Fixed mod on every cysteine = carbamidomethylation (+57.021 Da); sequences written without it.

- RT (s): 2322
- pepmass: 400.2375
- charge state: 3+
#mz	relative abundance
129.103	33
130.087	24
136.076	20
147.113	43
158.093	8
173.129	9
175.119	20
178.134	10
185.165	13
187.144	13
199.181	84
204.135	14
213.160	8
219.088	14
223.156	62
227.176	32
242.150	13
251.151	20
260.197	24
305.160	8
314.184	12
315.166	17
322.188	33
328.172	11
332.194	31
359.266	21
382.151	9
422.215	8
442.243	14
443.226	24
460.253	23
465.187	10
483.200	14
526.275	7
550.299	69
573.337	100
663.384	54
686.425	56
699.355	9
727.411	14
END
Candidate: GNRPTNSIVLK, probability 0.90
Mods: none
Calculated monoisotopic mass: 1197.6830 Da
Precursor mass error: +6.4 ppm
Matched intensity: 16%
Observed mass: 1197.691 Da
Stretches of unproven order: G1-R3, P4-T5, N6-I8
Peak identities:
129.10 y1-18
130.09 y1-17
147.11 y1
260.20 y2
328.17 b3
359.27 y3
526.28 b5

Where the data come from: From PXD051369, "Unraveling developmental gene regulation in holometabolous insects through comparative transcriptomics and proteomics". The sample material stems from Bombyx mori. Sample details: material: whole animal; time: pupa, day 3 post-pupation; stage: pupa. Digestion: trypsin. MS2 spectra: HCD, acquired on Orbitrap Exploris 480.